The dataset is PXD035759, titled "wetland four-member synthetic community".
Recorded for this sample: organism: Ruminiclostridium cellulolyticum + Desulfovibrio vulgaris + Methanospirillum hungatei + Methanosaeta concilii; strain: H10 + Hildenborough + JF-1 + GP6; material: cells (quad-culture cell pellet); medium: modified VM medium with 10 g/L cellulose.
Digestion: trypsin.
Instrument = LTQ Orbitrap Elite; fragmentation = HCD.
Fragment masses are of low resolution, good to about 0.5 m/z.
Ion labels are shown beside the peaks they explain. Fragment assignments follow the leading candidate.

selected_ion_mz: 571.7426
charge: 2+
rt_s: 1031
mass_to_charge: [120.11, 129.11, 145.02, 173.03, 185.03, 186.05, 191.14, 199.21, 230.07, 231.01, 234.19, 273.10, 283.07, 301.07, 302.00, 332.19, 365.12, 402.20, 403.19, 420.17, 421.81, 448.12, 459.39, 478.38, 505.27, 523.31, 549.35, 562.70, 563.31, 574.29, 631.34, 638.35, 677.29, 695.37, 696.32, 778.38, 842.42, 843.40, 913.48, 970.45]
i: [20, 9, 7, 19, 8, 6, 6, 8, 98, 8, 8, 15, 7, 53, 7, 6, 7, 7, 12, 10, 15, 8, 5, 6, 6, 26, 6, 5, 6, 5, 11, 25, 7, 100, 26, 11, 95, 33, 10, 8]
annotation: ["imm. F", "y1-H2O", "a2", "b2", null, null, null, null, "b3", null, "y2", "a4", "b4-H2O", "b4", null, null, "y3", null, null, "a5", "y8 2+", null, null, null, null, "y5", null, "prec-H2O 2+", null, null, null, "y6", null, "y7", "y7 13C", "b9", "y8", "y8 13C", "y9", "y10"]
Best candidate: DGGAFGDGTMSK (high) or DGGAFGDGTM[Oxidation]AK (very low)
Explained intensity: 83%; Cleavages seen: 8 of 11; Neutral mass: 1141.471 Da; Order taken from the database: D1-G2, G8-T9, S11-K12